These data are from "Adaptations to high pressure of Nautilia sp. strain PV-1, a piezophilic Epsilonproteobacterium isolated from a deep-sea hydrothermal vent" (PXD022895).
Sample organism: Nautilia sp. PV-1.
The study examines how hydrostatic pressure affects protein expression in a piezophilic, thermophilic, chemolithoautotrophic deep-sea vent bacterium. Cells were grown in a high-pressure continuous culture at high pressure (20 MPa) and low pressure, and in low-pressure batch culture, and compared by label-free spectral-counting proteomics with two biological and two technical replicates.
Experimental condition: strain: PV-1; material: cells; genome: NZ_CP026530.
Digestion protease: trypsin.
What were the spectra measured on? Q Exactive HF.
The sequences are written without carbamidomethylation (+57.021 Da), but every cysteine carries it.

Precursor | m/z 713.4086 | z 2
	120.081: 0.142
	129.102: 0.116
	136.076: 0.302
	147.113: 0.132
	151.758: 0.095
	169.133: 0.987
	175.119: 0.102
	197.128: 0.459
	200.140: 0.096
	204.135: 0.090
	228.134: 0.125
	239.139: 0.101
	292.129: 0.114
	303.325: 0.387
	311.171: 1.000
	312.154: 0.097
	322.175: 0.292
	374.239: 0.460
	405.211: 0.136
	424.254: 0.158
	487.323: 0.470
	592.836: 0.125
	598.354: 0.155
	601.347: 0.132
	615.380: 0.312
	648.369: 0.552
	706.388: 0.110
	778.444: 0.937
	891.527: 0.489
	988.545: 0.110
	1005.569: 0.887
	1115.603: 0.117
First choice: (-17.03)-QLPVNLYQINLK
P(correct): 99%
Alternatives: none close
Chemical formula: C67H108N16O18; Calculated monoisotopic mass: 1424.8028 Da; Error: -0.1 ppm; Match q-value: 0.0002; Neutral mass: 1424.803 Da; Residues whose order the peaks leave open: Q1-L2, N10-L11
Peak labels: 147.113 y1+ | 374.239 y3+ | 487.323 y4+ | 615.380 y5+ | 778.444 y6+ | 891.527 y7+ | 1005.569 y8+ | 601.347 y10++ | 322.175 b3+ | 648.369 b6+ | 129.102 y1-H2O+ | 598.354 y5-NH3+ | 988.545 y8-NH3+ | 592.836 y10-NH3++ | 197.128 a2+ | 200.140 int. NL-CO | 228.134 int. NL | 292.129 int. YQ | 311.171 int. PVN | 405.211 int. LYQ | 424.254 int. LPVN | 136.076 Imm-Y